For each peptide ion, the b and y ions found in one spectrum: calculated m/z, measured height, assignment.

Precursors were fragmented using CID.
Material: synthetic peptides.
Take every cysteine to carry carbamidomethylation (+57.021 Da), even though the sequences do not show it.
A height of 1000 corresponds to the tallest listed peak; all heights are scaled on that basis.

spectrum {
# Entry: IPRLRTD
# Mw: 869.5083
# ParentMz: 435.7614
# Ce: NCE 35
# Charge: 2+
#ProductMz intensity assignment
636.430 21 b5
504.278 417 y4
480.329 42 b4
391.194 188 y3
379.219 1000 y6++
369.243 875 b6++
367.245 125 b3
330.693 417 y5++
318.719 958 b5++
235.092 146 y2
211.144 62 b2
134.045 21 y1
}

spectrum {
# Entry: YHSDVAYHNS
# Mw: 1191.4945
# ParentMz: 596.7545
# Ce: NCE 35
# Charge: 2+
#ProductMz intensity assignment
973.416 77 b8
892.380 1000 y8
836.357 250 b7
805.348 154 y7
690.321 115 y6
673.294 58 b6
591.252 38 y5
544.233 808 b9++
515.223 423 y9++
503.188 38 b4
487.212 231 b8++
418.682 173 b7++
357.152 539 y3
301.130 827 b2
296.130 38 y5++
}

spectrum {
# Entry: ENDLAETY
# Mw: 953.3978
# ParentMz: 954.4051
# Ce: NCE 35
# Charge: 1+
#ProductMz intensity assignment
825.362 20 y7
773.331 1000 b7
711.320 40 y6
672.284 350 b6
596.293 30 y5
543.241 170 b5
483.209 40 y4
472.204 50 b4
412.171 20 y3
359.120 20 b3
}

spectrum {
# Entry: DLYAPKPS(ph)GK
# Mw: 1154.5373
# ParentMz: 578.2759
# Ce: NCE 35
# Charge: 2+
#ProductMz intensity assignment
1009.439 20 b9
952.418 20 b8
927.434 110 y8
764.370 350 y7
693.333 1000 y6
688.366 40 b6
596.280 80 y5
560.271 140 b5
520.762 280 y9++
505.223 10 b9++
476.712 10 b8++
468.185 140 y4
464.220 550 y8++
463.219 420 b4
393.213 90 b7++
392.182 490 b3
382.689 30 y7++
371.133 30 y3
347.170 190 y6++
298.644 20 y5++
229.118 140 b2
204.134 30 y2
}

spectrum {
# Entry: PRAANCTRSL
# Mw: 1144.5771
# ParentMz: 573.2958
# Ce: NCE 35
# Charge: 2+
#ProductMz intensity assignment
892.431 850 y8
821.393 100 y7
771.357 100 b7
750.356 100 y6
670.309 100 b6
636.313 100 y5
524.769 500 y9++
510.278 200 b5
507.749 700 b9++
476.283 250 y4
464.233 1000 b8++
396.235 100 b4
375.235 200 y3
254.161 350 b2
219.134 50 y2
}

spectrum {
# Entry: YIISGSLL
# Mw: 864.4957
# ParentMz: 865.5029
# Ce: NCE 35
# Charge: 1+
#ProductMz intensity assignment
734.408 1000 b7
621.324 364 b6
589.356 232 y6
534.292 20 b5
477.271 71 b4
476.271 273 y5
277.155 20 b2
}

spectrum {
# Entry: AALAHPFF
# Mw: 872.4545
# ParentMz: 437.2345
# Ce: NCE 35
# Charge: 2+
#ProductMz intensity assignment
802.425 40 y7
731.388 1000 y6
708.383 280 b7
618.303 410 y5
561.314 30 b6
547.266 90 y4
464.262 160 b5
410.207 220 y3
401.716 290 y7++
366.197 380 y6++
354.695 50 b7++
327.203 80 b4
313.155 20 y2
256.166 160 b3
166.086 140 y1
143.081 300 b2
}

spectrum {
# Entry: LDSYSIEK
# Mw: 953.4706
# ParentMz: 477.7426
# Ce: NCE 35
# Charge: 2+
#ProductMz intensity assignment
841.394 150 y7
808.372 20 b7
726.367 1000 y6
639.335 100 y5
389.239 10 y3
316.150 50 b3
276.155 50 y2
229.118 380 b2
147.113 20 y1
}

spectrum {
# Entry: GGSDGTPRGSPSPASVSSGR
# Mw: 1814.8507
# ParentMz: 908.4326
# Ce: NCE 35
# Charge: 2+
#ProductMz intensity assignment
1410.661 20 b16
1224.560 10 b14
1088.533 70 y12
1056.470 20 b12
1031.512 20 y11
944.480 70 y10
872.386 20 b10
847.427 10 y9
807.895 30 y17++
760.395 30 y8
750.382 1000 y16++
728.332 120 b8
721.871 20 y15++
671.347 30 y14++
663.342 40 y7
592.305 10 y6
406.204 20 y4
}

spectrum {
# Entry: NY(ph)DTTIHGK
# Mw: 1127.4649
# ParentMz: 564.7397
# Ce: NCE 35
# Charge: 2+
#ProductMz intensity assignment
1014.429 60 y8
982.367 90 b8
925.345 70 b7
788.286 30 b6
771.400 460 y7
675.202 10 b5
656.373 100 y6
574.154 20 b4
555.325 1000 y5
507.718 210 y8++
491.687 40 b8++
473.107 90 b3
463.176 20 b7++
454.277 50 y4
386.203 20 y7++
358.080 210 b2
341.193 130 y3
328.690 470 y6++
227.642 10 y4++
204.134 40 y2
}

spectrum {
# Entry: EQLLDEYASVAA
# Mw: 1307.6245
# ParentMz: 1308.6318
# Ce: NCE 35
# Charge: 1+
#ProductMz intensity assignment
1219.584 466 b11
1148.547 1000 b10
1049.479 121 b9
962.447 241 b8
938.447 17 y9
891.409 121 b7
710.336 103 y7
599.304 34 b5
}

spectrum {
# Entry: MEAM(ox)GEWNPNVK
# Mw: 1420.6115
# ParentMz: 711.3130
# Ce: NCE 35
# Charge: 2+
#ProductMz intensity assignment
1290.578 20 y11
1275.513 200 b11
1176.445 40 b10
1161.536 290 y10
1090.499 210 y9
1062.402 40 b9
965.349 620 b8
943.463 670 y8
886.442 130 y7
851.306 280 b7
757.399 670 y6
665.227 300 b6
645.793 260 y11++
581.271 810 y10++
571.320 450 y5
545.753 90 y9++
536.184 50 b5
479.163 180 b4
472.235 10 y8++
457.277 1000 y4
360.224 30 y3
332.127 130 b3
261.090 110 b2
246.181 30 y2
}